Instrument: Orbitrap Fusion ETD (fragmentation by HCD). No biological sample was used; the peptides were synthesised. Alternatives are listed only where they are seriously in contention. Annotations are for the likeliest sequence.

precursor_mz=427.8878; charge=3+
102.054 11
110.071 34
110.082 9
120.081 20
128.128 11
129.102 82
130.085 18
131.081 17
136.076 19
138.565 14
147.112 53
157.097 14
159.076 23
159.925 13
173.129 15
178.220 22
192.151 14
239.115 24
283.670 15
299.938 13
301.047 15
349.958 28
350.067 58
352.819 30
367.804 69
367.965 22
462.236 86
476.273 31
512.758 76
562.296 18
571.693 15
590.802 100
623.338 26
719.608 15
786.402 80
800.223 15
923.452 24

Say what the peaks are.
m/z 590.802: y10++
m/z 462.236: y7++
m/z 129.102: y1-H2O
m/z 786.402: y6
m/z 512.758: y8++
m/z 147.112: y1
m/z 110.071: Imm-H
m/z 476.273: y4
m/z 623.338: y5
m/z 239.115: int. TH
m/z 923.452: y7
m/z 159.076: b2
m/z 120.081: Imm-F
m/z 136.076: Imm-Y
m/z 562.296: y9++
m/z 130.085: y1-NH3
m/z 131.081: a2
m/z 157.097: int. GV
m/z 102.054: Imm-E

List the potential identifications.
TGVTHYFSLEK 99%

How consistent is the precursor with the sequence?
+1.1 ppm, based on a calculated m/z of 427.8873.

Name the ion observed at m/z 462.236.
m/z 462.236 is identified as y7++, representing the last 7 residues (HYFSLEK), charge 2+.

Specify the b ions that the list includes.
b2.

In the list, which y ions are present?
y1, y4, y5, y6, y7, y8, y9 and y10.